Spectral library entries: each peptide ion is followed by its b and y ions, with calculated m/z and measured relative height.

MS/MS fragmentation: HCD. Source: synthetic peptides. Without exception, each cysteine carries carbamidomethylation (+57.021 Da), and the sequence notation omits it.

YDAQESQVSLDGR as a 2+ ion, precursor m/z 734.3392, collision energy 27
175.119; 20 y1
232.140; 330 y2
279.098; 519 b2
347.167; 250 y3
350.135; 230 b3
460.251; 150 y4
478.193; 190 b4
547.283; 829 y5
559.775; 100 y10++
595.294; 170 y11++
607.236; 190 b5
646.352; 440 y6
652.807; 10 y12++
694.268; 50 b6
774.410; 290 y7
822.326; 70 b7
861.442; 999 y8
921.395; 110 b8
990.485; 889 y9
1008.427; 20 b9
1118.544; 220 y10
1121.511; 10 b10
1189.581; 200 y11
1236.538; 20 b11
1304.608; 90 y12

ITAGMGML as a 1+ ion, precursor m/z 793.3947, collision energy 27
215.139; 340 b2
263.142; 340 y2
320.164; 430 y3
343.198; 899 b4
451.204; 480 y4
474.238; 739 b5
508.226; 500 y5
531.260; 609 b6
579.263; 739 y6
662.300; 999 b7
680.311; 290 y7

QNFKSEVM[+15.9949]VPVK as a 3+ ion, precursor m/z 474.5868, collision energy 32
147.113; 559 y1
172.121; 30 y3++
243.109; 60 b2
246.181; 130 y2
295.173; 20 y5++
343.234; 999 y3
344.707; 30 y6++
390.177; 20 b3
442.302; 270 y4
516.792; 90 y9++
518.272; 20 b4
540.263; 10 b9++
589.338; 340 y5
605.304; 40 b5
647.347; 40 y11++
688.406; 140 y6
734.347; 20 b6
833.415; 20 b7
904.481; 180 y8
980.451; 10 b8
1032.576; 20 y9

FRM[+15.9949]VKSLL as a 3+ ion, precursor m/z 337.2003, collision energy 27
132.102; 999 y1
152.592; 10 b2++
226.110; 60 b3++
245.186; 20 y2
304.177; 210 b2
339.691; 130 b5++
383.207; 519 b6++
431.763; 50 y7++
439.749; 240 b7++
451.212; 170 b3
460.313; 70 y4
550.281; 440 b4
678.376; 529 b5
765.408; 160 b6

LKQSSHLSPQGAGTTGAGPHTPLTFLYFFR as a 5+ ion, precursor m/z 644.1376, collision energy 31
175.119; 120 y1
242.186; 60 b2
316.663; 70 y4++
322.187; 140 y2
370.245; 20 b3
373.205; 20 y5++
441.246; 30 b8++
446.739; 10 y6++
469.256; 470 y3
489.772; 10 b9++
544.309; 40 b5
553.805; 60 y8++
582.312; 80 b11++
617.831; 110 b12++
632.319; 999 y4
638.326; 20 b20+++
646.341; 70 b13++
672.008; 40 b21+++
681.368; 40 b6
696.865; 60 b14++
704.362; 20 y20+++
742.054; 40 b23+++
745.403; 280 y5
747.389; 60 b15++
775.736; 20 b24+++
775.900; 30 b16++
794.452; 70 b7
798.422; 10 y13++
811.418; 30 b17++
839.929; 10 b18++
862.451; 20 y15++
881.484; 140 b8
892.472; 90 y6
912.975; 20 y16++
956.985; 30 b20++
992.010; 10 y18++
992.498; 20 y28+++
993.519; 50 y7
1007.509; 70 b21++
1106.595; 20 b10
1112.577; 30 b23++
1163.101; 40 b24++
1163.617; 80 b11
1203.656; 20 y9
1234.654; 20 b12
1236.635; 30 b25++

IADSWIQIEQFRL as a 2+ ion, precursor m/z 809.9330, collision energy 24
185.128; 106 b2
288.203; 149 y2
300.155; 149 b3
387.187; 170 b4
435.271; 191 y3
563.330; 234 y4
573.267; 404 b5
686.351; 234 b6
692.373; 489 y5
744.386; 361 b12++
805.457; 425 y6
814.409; 170 b7
927.493; 170 b8
933.515; 999 y7
1046.599; 744 y8
1056.536; 64 b9
1184.595; 42 b10
1232.679; 170 y9
1319.711; 128 y10
1331.663; 42 b11
1434.738; 106 y11
1505.775; 42 y12

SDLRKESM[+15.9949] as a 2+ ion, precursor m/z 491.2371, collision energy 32
166.053; 460 y1
203.066; 140 b2
253.085; 220 y2
365.198; 150 b6++
390.208; 999 y6++
408.714; 150 b7++
447.721; 70 y7++
472.251; 130 b4
510.223; 50 y4
600.346; 120 b5
666.324; 60 y5
729.389; 270 b6
779.408; 90 y6
816.421; 160 b7

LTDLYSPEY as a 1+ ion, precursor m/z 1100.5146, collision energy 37
182.081; 80 y1
215.139; 150 b2
311.124; 70 y2
330.166; 999 b3
408.177; 420 y3
443.250; 50 b4
495.209; 70 y4

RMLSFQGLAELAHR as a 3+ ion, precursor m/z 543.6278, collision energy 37
156.593; 20 y2++
175.119; 559 y1
201.120; 230 b3++
248.653; 30 y4++
312.178; 140 y2
313.174; 30 y5++
348.693; 30 y6++
383.215; 390 y3
401.233; 100 b3
410.710; 110 b7++
488.265; 460 b4
496.299; 450 y4
625.342; 490 y5
635.333; 410 b5
696.379; 999 y6
763.392; 130 b6
809.463; 90 y7
820.413; 909 b7
866.484; 380 y8
933.497; 110 b8
1004.535; 30 b9

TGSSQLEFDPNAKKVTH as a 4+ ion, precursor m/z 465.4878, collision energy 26
156.077; 140 y1
159.076; 30 b2
246.108; 40 b3
257.124; 40 y2
333.140; 40 b4
386.208; 60 y10+++
399.235; 20 y7++
447.761; 999 y8++
461.199; 260 b5
466.917; 30 y12+++
484.288; 20 y4
505.275; 190 y9++
574.283; 120 b6
578.809; 879 y10++
612.383; 20 y5
643.330; 519 y11++
683.420; 20 y6
699.872; 120 y12++
703.326; 20 b7
894.516; 60 y8

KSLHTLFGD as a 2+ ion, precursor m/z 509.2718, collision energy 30
134.045; 360 y1
191.066; 749 y2
284.166; 150 b5++
329.218; 90 b3
338.135; 999 y3
340.708; 350 b6++
414.242; 639 b7++
442.753; 330 b8++
466.277; 370 b4
567.325; 350 b5
680.409; 669 b6
689.325; 200 y6
827.477; 340 b7
884.499; 130 b8
889.441; 140 y8